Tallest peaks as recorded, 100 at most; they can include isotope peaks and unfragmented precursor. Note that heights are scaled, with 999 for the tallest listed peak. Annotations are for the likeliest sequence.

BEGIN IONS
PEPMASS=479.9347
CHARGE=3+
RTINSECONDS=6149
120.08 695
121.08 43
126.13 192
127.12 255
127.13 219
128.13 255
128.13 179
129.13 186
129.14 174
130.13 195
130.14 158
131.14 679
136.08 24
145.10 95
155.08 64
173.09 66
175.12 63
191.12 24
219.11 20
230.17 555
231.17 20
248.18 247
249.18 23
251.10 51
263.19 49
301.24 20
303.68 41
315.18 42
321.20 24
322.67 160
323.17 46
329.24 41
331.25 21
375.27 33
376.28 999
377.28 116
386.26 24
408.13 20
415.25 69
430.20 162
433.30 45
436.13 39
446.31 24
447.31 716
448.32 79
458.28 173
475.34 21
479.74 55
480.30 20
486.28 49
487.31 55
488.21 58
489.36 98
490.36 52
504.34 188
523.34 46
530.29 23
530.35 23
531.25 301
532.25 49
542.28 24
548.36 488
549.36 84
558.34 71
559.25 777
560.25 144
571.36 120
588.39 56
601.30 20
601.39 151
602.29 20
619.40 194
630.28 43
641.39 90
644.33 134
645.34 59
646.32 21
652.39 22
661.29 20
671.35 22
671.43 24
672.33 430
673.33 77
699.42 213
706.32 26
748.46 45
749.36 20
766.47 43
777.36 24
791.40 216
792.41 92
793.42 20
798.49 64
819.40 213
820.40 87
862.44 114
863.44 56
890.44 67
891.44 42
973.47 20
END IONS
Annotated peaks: 376.28 [y1+] | 447.31 [y2+] | 548.36 [y3+] | 619.40 [y4+] | 766.47 [y5+] | 315.18 [b3+] | 430.20 [b4+] | 559.25 [b5+] | 672.33 [b6+] | 819.40 [b7+] | 890.44 [b8+] | 530.35 [y3-H2O+] | 601.39 [y4-H2O+] | 748.46 [y5-H2O+] | 973.47 [b9-H2O+] | 531.25 [a5+] | 644.33 [a6+] | 791.40 [a7+] | 862.44 [a8+] | 145.10 [internal AT-CO] | 155.08 [internal AT-H2O] | 173.09 [internal AT] | 191.12 [internal FA-CO] | 219.11 [internal FA] | 488.21 [internal SRDE] | 120.08 [Imm-F] | 230.17 [whole tag] | 126.13 [reporter ion] | 127.12 [reporter ion] | 127.13 [reporter ion] | 128.13 [reporter ion] | 128.13 [reporter ion] | 129.13 [reporter ion] | 129.14 [reporter ion] | 130.13 [reporter ion] | 130.14 [reporter ion] | 131.14 [reporter ion] | 121.08 [Imm-F 13C] | 231.17 [whole tag 13C] | 377.28 [y1+ 13C] | 448.32 [y2+ 13C] | 532.25 [a5+ 13C] | 549.36 [y3+ 13C] | 560.25 [b5+ 13C] | 645.34 [a6+ 13C] | 673.33 [b6+ 13C] | 792.41 [a7+ 13C] | 793.42 [a7+ 13C2] | 820.40 [b7+ 13C] | 863.44 [a8+ 13C] | 891.44 [b8+ 13C]
ID: ASRDEIFATAK[TMT6plex]
Assignment confidence: 99%
Precursor mass error: -0.3 ppm
Share of listed intensity explained: 79%
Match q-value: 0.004
Source protein: Myosin-11 (MYH11, P35749)
Protein positions: 1666-1676
Order not shown by the fragments: A1-R3

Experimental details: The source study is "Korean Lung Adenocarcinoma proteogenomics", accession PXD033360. Sampled organism(s): Homo sapiens. Sample details: material: lung tissue; clinical group: never-smoker lung adenocarcinoma without EGFR or ALK alteration; extract: tryptic peptides, high-pH reversed-phase fraction, global proteome; fraction: 24. enzyme=trypsin. Instrument and fragmentation method: Q Exactive, HCD.